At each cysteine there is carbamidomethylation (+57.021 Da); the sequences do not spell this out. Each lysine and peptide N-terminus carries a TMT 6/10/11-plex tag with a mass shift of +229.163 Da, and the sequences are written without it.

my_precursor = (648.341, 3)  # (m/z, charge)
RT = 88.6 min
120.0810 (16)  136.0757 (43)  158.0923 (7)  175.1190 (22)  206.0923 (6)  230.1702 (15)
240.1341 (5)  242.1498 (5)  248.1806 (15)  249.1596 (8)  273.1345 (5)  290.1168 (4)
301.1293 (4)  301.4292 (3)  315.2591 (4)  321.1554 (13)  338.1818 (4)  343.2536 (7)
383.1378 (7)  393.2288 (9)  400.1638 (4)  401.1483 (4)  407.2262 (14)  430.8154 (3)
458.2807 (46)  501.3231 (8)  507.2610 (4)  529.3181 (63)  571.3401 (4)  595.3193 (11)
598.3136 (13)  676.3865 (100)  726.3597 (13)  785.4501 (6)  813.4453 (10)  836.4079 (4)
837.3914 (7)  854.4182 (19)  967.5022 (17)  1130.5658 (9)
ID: IDAFHYIQMGTVYR, 99%
PTMs: only the fixed ones
Elemental formula: C87[13C]4H136N21[15N]O23S
Calculated mass: 1941.9974 Da
Matched intensity: 85%
Bonds covered: 11 of 13
Order not fixed by the main ion series: G10-V12
Assignments:
imm. F 120.0810
imm. Y 136.0757
y1-NH3 158.0923
y1 175.1190
whole tag 230.1702
int(IQ) 242.1498
int(HY-CO) 273.1345
int(MGT) 290.1168
int(HY) 301.1293
a1 315.2591
y2-NH3 321.1554
y2 338.1818
b1 343.2536
b5(2+) 407.2262
b2 458.2807
a3 501.3231
b3 529.3181
y5 595.3193
b4 676.3865
y6 726.3597
a5 785.4501
b5 813.4453
y7-H2O 836.4079
y7-NH3 837.3914
y7 854.4182
y8 967.5022
y9 1130.5658

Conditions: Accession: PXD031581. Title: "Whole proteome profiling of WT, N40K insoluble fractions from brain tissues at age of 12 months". The sample under study is from Mus musculus. Sample details: run type: fraction series; material: hippocampus; time: 12 months of age; extract: RIPA-insoluble fraction (8 M urea, 2% SDS); tmt mix: wild type and N40K transgenic; fraction: 30. Peptides were generated by digestion with trypsin. The spectra come from Q Exactive HF, and fragmentation was by HCD.